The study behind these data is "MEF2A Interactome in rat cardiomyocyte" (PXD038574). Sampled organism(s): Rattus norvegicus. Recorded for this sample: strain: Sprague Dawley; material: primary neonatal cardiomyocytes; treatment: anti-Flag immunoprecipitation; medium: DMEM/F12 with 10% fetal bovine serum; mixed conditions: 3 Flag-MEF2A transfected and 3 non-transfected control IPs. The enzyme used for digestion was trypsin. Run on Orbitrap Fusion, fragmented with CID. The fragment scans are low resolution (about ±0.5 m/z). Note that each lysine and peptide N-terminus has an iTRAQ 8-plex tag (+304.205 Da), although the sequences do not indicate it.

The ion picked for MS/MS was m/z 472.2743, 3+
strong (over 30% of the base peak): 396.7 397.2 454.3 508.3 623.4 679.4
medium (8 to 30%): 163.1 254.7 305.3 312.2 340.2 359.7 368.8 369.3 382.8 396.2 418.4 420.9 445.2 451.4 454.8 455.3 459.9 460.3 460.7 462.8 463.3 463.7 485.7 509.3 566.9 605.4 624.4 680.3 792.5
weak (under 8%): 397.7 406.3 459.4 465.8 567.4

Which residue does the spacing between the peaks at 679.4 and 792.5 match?
Difference 113.1, in line with leucine or isoleucine (L/I) (residue mass 113.1).

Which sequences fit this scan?
TSWLDGK (prob. 85%) / M[Oxidation]GIGGLDK (prob. 10%)

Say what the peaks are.
- 451.4: y1
- 508.3: y2
- 254.7: y2^2
- 623.4: y3
- 312.2: y3^2
- 368.8: y4^2
- 406.3: b1
- 679.4: b3
- 792.5: b4
- 396.7: b4^2
- 454.3: b5^2
- 605.4: y3-18
- 445.2: b5-18^2
- 509.3: y2+i
- 624.4: y3+i
- 680.3: b3+i

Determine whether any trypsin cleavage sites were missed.
None present.

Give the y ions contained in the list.
y1, y2, y3 and y4.